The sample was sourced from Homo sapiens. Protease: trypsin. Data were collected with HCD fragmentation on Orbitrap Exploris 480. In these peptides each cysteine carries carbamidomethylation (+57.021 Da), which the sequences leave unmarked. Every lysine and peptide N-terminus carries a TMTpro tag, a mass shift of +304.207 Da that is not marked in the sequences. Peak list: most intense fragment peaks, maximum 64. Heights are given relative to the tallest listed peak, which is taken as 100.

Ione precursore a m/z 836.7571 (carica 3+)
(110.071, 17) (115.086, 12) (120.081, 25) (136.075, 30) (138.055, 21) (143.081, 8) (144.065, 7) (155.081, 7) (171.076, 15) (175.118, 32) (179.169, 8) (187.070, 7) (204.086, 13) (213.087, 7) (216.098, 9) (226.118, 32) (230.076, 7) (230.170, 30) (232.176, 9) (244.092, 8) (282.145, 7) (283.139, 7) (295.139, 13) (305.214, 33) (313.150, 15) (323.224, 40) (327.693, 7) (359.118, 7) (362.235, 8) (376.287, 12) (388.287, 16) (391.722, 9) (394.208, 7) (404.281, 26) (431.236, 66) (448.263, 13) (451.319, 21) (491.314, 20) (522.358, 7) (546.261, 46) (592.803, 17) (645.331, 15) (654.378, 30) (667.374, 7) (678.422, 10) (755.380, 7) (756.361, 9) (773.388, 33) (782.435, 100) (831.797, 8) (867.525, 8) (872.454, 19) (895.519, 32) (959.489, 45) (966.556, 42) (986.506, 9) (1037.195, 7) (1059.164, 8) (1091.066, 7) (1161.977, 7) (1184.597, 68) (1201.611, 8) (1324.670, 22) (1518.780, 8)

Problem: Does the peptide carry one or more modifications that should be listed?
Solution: None to report.

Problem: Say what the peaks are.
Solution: immonium Y (136.075) | y1 (175.118) | internal AD (187.070) | internal QS (216.098) | internal PQ (226.118) | internal DGG (230.076) | internal ADG (244.092) | internal PQS-H2O (295.139) | whole tag (305.214) | internal PQS (313.150) | internal DGGE (359.118) | a1 (376.287) | b1 (404.281) | y4 (431.236) | b2 (491.314) | y5 (546.261) | y11(2+) (592.803) | y6 (645.331) | b3 (654.378) | y7-H2O (755.380) | y7-NH3 (756.361) | y7 (773.388) | b4 (782.435) | a5 (867.525) | y8 (872.454) | b5 (895.519) | y9 (959.489) | b6 (966.556) | y11 (1184.597) | b10 (1324.670)

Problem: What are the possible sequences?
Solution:
  VSYQLADGGEPQSVQVDGQAR: high